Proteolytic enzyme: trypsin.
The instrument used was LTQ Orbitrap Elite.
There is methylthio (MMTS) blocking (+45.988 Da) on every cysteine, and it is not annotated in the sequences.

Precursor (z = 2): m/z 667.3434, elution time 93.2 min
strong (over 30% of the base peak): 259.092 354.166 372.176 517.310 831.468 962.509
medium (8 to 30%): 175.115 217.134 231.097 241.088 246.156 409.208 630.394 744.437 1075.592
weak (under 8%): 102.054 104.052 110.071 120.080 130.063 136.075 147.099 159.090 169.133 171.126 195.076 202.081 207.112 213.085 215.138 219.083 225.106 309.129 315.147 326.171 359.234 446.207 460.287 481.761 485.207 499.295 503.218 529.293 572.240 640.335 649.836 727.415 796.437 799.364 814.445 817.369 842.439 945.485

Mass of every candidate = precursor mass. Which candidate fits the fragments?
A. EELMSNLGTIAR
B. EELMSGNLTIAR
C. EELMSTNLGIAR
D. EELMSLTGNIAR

Answer A: EELMSNLGTIAR. Compare the matched b and y ions: 13 for A, 11 for B, 10 for C and 10 for D.

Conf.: 99%
Ion assignments: a1 at 102.05 | M immonium at 104.05 | internal SN at 202.08 | internal TI at 215.14 | a2 at 231.10 | y2 at 246.16 | b2 at 259.09 | b3-H2O at 354.17 | b3 at 372.18 | internal LMSN at 446.21 | y4 at 460.29 | y9++ at 481.76 | b4-H2O at 485.21 | y5-H2O at 499.30 | b4 at 503.22 | y5 at 517.31 | y10-H2O++ at 529.29 | b5-H2O at 572.24 | y6 at 630.39 | y7-NH3 at 727.42 | y7 at 744.44 | b7-H2O at 799.36 | y8-NH3 at 814.45 | b7 at 817.37 | y8 at 831.47 | y9-NH3 at 945.49 | y9 at 962.51 | y10 at 1075.59